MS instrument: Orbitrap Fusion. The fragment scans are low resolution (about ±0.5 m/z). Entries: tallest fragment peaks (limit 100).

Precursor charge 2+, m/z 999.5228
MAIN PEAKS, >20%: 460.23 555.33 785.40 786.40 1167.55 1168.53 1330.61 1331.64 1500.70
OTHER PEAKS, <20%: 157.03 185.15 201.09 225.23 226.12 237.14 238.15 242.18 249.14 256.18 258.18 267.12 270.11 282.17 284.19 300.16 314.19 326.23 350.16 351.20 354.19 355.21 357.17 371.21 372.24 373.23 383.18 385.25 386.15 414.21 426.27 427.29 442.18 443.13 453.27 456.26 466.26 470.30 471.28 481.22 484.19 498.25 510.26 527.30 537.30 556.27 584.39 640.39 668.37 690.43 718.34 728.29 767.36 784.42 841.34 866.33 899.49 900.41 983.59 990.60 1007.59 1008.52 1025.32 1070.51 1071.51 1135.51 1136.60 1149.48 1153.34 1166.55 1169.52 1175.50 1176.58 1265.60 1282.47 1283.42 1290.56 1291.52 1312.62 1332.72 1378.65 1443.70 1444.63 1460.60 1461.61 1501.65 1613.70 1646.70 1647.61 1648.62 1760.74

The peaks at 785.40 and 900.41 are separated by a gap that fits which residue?
For a gap of 115.01, the match is aspartate (D), with residue mass 115.03.

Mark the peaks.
{"373.23": "y3 +TSR[Label:13C(6)15N(4)]", "460.23": "y4 +S", "785.40": "y7 +PLD", "900.41": "y8 +D", "1070.51": "y10 +AV", "1167.55": "y11 +P", "584.39": "y11(2+)", "1330.61": "y12 +Y", "1443.70": "y13 +I", "1500.70": "y14 +G", "256.18": "b3 +AIA", "385.25": "b4 +E", "498.25": "b5 +L", "555.33": "b6 +G", "668.37": "b7 +I", "355.21": "y3-H2O", "442.18": "y4-H2O", "767.36": "y7-H2O", "1149.48": "y11-H2O", "1312.62": "y12-H2O", "537.30": "b6-H2O", "157.03": "a2", "357.17": "a4", "470.30": "a5", "527.30": "a6", "640.39": "a7", "185.15": "y1 or b2", "990.60": "precursor-H2O(2+)", "386.15": "b4 isotope", "556.27": "b6 isotope", "786.40": "y7 isotope", "1071.51": "y10 isotope", "1168.53": "y11 isotope", "1331.64": "y12 isotope", "1444.63": "y13 isotope", "1501.65": "y14 isotope"}

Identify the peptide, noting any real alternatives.
AIAELGIYPAVDPLDSTSR[Label:13C(6)15N(4)] - very strong